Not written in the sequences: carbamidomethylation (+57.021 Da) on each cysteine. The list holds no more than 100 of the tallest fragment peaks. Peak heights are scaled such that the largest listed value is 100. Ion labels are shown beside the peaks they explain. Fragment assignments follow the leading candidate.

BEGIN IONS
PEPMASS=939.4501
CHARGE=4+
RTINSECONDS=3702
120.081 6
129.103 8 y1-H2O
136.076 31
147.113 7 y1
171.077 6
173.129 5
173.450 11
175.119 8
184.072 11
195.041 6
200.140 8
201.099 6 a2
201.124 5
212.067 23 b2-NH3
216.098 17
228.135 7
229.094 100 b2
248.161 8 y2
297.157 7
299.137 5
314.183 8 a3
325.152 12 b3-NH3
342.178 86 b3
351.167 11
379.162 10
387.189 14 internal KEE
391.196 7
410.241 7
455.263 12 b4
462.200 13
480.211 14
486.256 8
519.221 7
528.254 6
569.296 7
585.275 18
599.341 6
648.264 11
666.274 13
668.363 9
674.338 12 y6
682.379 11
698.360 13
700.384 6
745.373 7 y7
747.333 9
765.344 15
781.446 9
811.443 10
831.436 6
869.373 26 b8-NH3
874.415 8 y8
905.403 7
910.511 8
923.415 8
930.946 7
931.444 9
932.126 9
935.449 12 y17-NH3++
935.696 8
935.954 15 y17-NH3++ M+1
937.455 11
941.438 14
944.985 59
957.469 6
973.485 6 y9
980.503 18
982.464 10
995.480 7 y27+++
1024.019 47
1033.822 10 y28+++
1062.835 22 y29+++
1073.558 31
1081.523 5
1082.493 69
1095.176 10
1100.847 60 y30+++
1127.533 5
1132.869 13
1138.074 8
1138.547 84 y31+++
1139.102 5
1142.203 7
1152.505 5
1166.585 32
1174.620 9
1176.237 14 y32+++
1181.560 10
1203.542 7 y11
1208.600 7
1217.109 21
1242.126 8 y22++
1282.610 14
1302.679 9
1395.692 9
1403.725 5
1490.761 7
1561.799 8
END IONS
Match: NNILNSDDSNNAPKEELLEIAEKDDVEAPAEETK
P(correct): 0.90
Molecular formula: C156H252N42O65; Mass error: +0.2 ppm; Share of listed intensity explained: 40%; Cleavages seen: 14 of 33; Order taken from the database: D8-A12, P13-K23, P29-E32

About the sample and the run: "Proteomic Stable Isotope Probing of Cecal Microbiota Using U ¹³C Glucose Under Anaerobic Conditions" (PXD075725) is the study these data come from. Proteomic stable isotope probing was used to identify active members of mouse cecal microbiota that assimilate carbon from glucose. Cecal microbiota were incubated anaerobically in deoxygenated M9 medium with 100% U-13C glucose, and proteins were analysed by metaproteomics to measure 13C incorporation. Recorded for this sample: organism: mouse cecal microbiota; treatment: 100% U-13C glucose labelling; medium: deoxygenated M9 medium with 0.3 g/L sodium thioglycolate; setting: anaerobic incubation. The sample was digested using trypsin. The measurements used Orbitrap Fusion Lumos as the mass spectrometer and HCD for fragmentation.